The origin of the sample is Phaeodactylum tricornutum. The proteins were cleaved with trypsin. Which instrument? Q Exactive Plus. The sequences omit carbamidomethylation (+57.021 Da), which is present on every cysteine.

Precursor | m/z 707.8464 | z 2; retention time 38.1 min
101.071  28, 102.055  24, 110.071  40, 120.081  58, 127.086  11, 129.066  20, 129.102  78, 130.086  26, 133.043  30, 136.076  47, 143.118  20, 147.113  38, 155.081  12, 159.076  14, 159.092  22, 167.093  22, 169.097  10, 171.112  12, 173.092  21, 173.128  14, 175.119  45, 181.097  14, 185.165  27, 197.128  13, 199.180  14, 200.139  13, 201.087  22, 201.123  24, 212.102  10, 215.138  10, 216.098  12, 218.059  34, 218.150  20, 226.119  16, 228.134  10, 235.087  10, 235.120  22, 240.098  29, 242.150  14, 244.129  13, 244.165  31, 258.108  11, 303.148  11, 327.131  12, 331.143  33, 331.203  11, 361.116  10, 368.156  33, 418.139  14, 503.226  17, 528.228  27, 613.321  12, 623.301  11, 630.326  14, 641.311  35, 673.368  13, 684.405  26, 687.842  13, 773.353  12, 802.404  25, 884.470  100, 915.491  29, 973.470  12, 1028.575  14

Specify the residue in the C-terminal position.
Lysine, symbol K.

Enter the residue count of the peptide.
Length: 13 residues.

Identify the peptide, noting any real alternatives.
  AECGLPATEELPK: 99%

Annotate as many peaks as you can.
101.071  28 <unassigned>, 102.055  24 <imm. E>, 110.071  40 <unassigned>, 120.081  58 <unassigned>, 127.086  11 <unassigned>, 129.066  20 <unassigned>, 129.102  78 <y1-H2O>, 130.086  26 <y1-NH3>, 133.043  30 <imm. C(cam)>, 136.076  47 <unassigned>, 143.118  20 <unassigned>, 147.113  38 <y1>, 155.081  12 <unassigned>, 159.076  14 <unassigned>, 159.092  22 <unassigned>, 167.093  22 <unassigned>, 169.097  10 <unassigned>, 171.112  12 <unassigned>, 173.092  21 <a2>, 173.128  14 <unassigned>, 175.119  45 <unassigned>, 181.097  14 <unassigned>, 185.165  27 <unassigned>, 197.128  13 <unassigned>, 199.180  14 <unassigned>, 200.139  13 <unassigned>, 201.087  22 <b2>, 201.123  24 <unassigned>, 212.102  10 <unassigned>, 215.138  10 <unassigned>, 216.098  12 <unassigned>, 218.059  34 <unassigned>, 218.150  20 <unassigned>, 226.119  16 <unassigned>, 228.134  10 <unassigned>, 235.087  10 <unassigned>, 235.120  22 <unassigned>, 240.098  29 <unassigned>, 242.150  14 <unassigned>, 244.129  13 <unassigned>, 244.165  31 <y2>, 258.108  11 <unassigned>, 303.148  11 <unassigned>, 327.131  12 <unassigned>, 331.143  33 <unassigned>, 331.203  11 <unassigned>, 361.116  10 <b3>, 368.156  33 <unassigned>, 418.139  14 <b4>, 503.226  17 <unassigned>, 528.228  27 <unassigned>, 613.321  12 <unassigned>, 623.301  11 <unassigned>, 630.326  14 <unassigned>, 641.311  35 <unassigned>, 673.368  13 <unassigned>, 684.405  26 <unassigned>, 687.842  13 <unassigned>, 773.353  12 <unassigned>, 802.404  25 <unassigned>, 884.470  100 <y8>, 915.491  29 <unassigned>, 973.470  12 <unassigned>, 1028.575  14 <unassigned>

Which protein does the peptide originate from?
Mitochondrial carrier protein (PTTT1_LOCUS7157, A0A8J9T6G8), residues 193 to 205.

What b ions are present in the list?
b2, b3 and b4.